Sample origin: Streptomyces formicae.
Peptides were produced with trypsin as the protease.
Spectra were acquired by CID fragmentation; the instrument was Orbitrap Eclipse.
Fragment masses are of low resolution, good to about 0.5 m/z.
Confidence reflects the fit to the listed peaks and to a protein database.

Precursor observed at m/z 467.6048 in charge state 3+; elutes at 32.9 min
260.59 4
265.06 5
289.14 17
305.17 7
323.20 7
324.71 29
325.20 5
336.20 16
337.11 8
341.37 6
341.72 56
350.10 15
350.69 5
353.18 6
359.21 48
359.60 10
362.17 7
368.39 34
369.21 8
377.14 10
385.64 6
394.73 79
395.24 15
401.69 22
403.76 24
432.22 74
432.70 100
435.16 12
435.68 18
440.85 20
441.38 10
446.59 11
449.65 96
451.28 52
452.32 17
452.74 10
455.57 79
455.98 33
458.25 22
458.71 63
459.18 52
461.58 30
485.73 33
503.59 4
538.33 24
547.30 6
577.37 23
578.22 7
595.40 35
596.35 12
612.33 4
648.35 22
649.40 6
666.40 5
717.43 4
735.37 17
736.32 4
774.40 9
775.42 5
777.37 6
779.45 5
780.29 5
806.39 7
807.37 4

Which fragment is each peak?
324.71 = y4-H2O^2 or b3^2 | 359.21 = b4-H2O^2 | 368.39 = b4^2 | 377.14 = y5^2 | 394.73 = b5-H2O^2 | 403.76 = b5^2 | 432.70 = b6^2 | 451.28 = y1 | 452.32 = y1 iso1 | 461.58 = p-H2O^3 | 538.33 = y2 | 547.30 = b2 | 577.37 = y3-H2O | 578.22 = y3-H2O iso1 | 595.40 = y3 | 596.35 = y3 iso1 | 648.35 = b3 | 666.40 = y4 | 735.37 = b4 | 736.32 = b4 iso1 | 806.39 = b5 | 807.37 = b5 iso1

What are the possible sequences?
[TMTpro]-NQTSAGSK[TMTpro]
Confidence: very high, 99%

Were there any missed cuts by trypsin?
Missed sites: 0.

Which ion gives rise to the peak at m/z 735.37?
Assignment for m/z 735.37: b4, i.e. the first 4 residues (NQTS), charge 1+.